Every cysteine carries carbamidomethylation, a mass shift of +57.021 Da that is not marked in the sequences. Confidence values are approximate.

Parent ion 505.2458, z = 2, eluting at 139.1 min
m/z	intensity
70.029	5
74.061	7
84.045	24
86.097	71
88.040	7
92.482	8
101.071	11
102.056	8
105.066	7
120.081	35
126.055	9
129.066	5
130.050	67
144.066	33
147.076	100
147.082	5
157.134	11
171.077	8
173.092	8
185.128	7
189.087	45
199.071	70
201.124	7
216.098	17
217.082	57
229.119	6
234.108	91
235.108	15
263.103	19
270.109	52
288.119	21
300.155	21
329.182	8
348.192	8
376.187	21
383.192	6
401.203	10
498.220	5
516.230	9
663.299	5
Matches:
  DTALDFLSQ (99%)
Modified residues: none
Elemental formula: C44H68N10O17
Mass error: +0.6 ppm
Cleavages seen: 7 of 8
From protein: Malate dehydrogenase (LOC127355049, A0A8C4E2L8)
Residues: 343-351
Fragment ions: 147.076 y1 +Q, 234.108 y2 +S, 217.082 b2 +DT, 288.119 b3 +A, 401.203 b4 +L, 516.230 b5 +D, 663.299 b6 +F, 129.066 y1-H2O, 130.050 y1-NH3, 216.098 y2-H2O, 329.182 y3-H2O, 199.071 b2-H2O, 270.109 b3-H2O, 383.192 b4-H2O, 498.220 b5-H2O, 88.040 a1, 189.087 a2, 157.134 internal AL-CO, 173.092 internal TA, 185.128 internal AL, 201.124 internal LS, 229.119 internal LD, 235.108 internal DF-CO, 263.103 internal DF, 300.155 internal ALD, 348.192 internal FLS, 376.187 internal LDF, 74.061 immonium T, 84.045 immonium Q-NH3, 86.097 immonium L/I, 101.071 immonium Q, 120.081 immonium F

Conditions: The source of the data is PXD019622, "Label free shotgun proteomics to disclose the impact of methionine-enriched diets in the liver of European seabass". The sample material stems from Dicentrarchus labrax. Recorded for this sample: material: liver; time: 85 days of feeding. Enzyme used for proteolysis: trypsin. Measured on Q Exactive.